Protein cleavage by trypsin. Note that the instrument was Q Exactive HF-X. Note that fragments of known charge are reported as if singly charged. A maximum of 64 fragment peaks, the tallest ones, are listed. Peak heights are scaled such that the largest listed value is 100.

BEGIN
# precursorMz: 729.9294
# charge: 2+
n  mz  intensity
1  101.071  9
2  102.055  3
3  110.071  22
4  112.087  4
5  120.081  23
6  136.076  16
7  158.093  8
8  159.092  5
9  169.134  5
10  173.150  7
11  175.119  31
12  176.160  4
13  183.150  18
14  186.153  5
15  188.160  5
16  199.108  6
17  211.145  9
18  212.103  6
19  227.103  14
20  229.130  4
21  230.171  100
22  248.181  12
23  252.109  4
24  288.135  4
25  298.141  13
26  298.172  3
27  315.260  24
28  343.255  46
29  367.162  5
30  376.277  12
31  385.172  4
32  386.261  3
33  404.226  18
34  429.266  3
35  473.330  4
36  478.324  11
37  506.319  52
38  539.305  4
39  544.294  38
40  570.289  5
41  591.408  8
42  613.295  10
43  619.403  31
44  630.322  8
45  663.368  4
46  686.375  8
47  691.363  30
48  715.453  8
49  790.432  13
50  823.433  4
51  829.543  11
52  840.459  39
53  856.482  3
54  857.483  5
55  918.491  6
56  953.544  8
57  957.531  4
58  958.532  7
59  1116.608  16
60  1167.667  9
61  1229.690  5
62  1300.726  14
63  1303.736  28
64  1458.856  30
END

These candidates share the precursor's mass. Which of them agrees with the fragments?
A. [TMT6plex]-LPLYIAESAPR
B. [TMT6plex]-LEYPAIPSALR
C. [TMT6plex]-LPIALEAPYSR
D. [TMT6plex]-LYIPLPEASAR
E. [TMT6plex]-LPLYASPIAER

Answer: D

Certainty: 0.99
Interpreted peaks:
175.119,y1 +R
404.226,y4 +ASA
630.322,y6 +PE
840.459,y8 +PL
953.544,y9 +I
1116.608,y10 +Y
343.255,b1 +[TMT6plex]-L
506.319,b2 +Y
619.403,b3 +I
829.543,b5 +PL
158.093,y1-NH3
229.130,y2-NH3
613.295,y6-NH3
823.433,y8-NH3
315.260,a1
478.324,a2
591.408,a3
1458.856,prec
298.141,int. PEA
385.172,int. PEAS
102.055,Imm-E
112.087,Imm-R-NH3
136.076,Imm-Y
230.171,intact tag